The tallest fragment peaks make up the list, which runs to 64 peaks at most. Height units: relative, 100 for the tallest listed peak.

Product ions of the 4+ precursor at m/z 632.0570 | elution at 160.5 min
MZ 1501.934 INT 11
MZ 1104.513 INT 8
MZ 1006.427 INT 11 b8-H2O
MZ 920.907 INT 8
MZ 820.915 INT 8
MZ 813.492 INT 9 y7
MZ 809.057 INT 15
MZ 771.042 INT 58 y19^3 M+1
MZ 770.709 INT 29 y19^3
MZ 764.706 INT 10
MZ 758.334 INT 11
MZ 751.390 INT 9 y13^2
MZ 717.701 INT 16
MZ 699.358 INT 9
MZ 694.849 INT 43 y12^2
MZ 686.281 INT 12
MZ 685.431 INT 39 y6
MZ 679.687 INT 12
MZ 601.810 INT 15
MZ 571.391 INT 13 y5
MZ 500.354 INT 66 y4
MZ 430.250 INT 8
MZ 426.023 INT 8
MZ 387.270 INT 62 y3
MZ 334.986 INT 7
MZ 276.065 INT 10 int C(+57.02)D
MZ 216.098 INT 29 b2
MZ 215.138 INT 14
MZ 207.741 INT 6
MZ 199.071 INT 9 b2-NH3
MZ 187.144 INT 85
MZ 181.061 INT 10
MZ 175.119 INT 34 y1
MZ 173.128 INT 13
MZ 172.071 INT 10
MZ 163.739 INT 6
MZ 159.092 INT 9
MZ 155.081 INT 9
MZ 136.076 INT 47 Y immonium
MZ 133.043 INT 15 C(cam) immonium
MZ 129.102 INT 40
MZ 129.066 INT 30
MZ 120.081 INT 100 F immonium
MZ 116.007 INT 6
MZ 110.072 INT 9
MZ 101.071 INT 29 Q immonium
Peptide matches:
1. TNC(+57.02)DLYEKLGEYGFQNAILVR with a sodium ion in place of a proton (+21.982 Da); the site is not settled (toss-up, 40%)
Measured neutral mass: 2524.199 Da

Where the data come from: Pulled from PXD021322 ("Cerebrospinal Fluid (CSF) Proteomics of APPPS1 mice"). Organism(s): Mus musculus. Recorded for this sample: material: cerebrospinal fluid; time: adult. Digestion: trypsin. Fragment spectra were generated by HCD and measured on Q Exactive.